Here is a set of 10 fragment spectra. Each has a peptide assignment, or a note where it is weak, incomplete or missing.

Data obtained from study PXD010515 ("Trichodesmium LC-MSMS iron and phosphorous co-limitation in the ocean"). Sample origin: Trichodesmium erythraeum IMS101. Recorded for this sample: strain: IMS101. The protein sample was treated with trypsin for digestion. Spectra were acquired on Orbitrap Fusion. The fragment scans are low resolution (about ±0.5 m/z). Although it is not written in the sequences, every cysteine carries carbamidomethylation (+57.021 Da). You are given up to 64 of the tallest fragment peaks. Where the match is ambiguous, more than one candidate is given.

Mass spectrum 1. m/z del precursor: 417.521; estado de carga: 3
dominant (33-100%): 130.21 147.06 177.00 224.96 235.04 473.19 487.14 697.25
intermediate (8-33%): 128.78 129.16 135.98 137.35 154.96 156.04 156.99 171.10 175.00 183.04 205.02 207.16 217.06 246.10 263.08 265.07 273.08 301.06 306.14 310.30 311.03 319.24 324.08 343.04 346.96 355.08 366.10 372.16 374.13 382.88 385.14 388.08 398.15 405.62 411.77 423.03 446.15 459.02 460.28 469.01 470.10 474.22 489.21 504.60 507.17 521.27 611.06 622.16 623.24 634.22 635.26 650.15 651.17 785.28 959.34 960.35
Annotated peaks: 147.06 -> y1, 697.25 -> y5, 473.19 -> y3, 310.30 -> y2, 959.34 -> y7, 135.98 -> Y immonium, 960.35 -> y7 isotope, 411.77 -> precursor-H2O+++
Peptide call: SGFDFSHYYK
How sure: good
Modifications: none

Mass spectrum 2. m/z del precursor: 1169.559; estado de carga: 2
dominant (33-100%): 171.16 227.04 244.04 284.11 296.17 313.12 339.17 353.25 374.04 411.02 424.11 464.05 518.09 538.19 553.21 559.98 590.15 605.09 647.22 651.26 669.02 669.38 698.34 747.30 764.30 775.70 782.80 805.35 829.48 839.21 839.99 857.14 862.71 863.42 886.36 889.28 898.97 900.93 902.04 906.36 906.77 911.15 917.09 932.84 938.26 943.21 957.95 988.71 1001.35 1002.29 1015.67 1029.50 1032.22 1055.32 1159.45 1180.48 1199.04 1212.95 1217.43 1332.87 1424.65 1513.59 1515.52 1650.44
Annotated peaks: -
Peptide call: unidentified

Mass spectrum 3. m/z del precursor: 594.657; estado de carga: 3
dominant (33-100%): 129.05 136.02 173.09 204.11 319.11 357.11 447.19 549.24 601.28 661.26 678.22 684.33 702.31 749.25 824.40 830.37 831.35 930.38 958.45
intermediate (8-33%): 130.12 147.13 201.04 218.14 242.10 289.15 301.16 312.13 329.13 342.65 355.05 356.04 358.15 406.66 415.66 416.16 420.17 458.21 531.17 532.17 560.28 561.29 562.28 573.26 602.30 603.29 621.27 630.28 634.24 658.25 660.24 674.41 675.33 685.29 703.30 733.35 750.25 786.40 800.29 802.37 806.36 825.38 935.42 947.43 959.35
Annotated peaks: -
Peptide call: unassigned

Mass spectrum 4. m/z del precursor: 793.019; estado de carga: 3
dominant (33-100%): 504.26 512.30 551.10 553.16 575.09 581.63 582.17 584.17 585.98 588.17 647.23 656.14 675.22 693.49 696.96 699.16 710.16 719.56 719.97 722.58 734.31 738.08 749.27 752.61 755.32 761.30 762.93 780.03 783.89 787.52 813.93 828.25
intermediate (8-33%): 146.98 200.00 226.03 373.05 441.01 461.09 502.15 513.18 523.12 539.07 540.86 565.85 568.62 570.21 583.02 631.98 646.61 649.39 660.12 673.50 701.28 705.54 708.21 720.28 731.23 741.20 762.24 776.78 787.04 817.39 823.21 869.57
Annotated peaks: -
Peptide call: none found

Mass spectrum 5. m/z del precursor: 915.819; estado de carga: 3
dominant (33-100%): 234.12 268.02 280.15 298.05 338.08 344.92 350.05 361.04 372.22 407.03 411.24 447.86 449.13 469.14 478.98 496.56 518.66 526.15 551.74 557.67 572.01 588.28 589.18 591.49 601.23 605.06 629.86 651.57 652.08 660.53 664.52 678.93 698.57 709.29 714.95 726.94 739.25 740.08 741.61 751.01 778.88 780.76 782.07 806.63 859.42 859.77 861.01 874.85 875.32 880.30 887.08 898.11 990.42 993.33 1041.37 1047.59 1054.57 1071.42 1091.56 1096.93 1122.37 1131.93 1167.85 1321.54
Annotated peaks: -
Peptide call: unidentified

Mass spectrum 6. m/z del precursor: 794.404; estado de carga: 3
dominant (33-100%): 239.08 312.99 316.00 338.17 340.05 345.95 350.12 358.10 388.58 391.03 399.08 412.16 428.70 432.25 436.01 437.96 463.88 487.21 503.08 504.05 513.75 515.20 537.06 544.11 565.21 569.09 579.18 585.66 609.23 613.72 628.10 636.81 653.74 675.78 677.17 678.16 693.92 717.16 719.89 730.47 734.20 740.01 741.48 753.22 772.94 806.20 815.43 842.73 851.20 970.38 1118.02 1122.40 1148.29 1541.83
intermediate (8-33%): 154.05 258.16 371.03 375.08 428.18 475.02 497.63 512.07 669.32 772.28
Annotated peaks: -
Peptide call: no confident match

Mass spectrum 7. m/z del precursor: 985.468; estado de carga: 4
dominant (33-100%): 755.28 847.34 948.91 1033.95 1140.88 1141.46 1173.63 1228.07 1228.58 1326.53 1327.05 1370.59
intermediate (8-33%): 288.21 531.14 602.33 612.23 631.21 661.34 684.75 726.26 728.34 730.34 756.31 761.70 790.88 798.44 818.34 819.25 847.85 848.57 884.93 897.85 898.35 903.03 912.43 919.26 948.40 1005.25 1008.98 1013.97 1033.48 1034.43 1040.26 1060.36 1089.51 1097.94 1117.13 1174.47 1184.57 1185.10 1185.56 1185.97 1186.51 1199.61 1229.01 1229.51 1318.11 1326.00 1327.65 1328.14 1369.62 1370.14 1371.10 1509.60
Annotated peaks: -
Peptide call: none found

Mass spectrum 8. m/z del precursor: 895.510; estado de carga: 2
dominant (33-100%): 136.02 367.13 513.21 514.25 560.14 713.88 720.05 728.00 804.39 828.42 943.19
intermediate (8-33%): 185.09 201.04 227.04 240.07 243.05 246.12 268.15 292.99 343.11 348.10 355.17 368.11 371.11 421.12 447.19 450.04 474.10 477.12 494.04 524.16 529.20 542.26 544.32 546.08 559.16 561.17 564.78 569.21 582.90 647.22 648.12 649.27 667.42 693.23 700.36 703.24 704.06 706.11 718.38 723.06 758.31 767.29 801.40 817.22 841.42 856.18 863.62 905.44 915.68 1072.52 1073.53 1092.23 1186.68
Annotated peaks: 513.21 -> y5, 136.02 -> Y immonium, 514.25 -> y5 isotope, 700.36 -> b6-H2O, 246.12 -> y2, 758.31 -> b7-NH3, 1072.52 -> y10, 185.09 -> b2, 348.10 -> b3, 477.12 -> b4, 718.38 -> b6
Peptide call: LAYEQIGIEFIPAVVK
How sure: tentative

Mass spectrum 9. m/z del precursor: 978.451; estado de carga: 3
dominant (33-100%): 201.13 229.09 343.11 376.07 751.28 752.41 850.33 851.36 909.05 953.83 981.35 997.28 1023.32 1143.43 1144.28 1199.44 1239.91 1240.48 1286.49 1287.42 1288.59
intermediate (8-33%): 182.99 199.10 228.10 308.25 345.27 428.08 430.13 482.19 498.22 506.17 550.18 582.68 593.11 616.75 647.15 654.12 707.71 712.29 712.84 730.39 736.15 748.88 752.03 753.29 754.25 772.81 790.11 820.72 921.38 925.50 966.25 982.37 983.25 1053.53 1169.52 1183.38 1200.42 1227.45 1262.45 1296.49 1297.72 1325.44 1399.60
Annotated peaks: -
Peptide call: no reliable match

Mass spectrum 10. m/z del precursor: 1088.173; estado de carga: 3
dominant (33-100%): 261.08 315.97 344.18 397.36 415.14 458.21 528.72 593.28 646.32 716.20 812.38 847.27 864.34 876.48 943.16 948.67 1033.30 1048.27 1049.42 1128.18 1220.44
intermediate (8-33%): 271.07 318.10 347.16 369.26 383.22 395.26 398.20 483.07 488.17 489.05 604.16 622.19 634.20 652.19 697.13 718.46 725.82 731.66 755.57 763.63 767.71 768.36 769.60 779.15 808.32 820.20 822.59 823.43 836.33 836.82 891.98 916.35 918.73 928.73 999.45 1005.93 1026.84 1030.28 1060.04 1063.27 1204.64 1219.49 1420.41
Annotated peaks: -
Peptide call: no confident match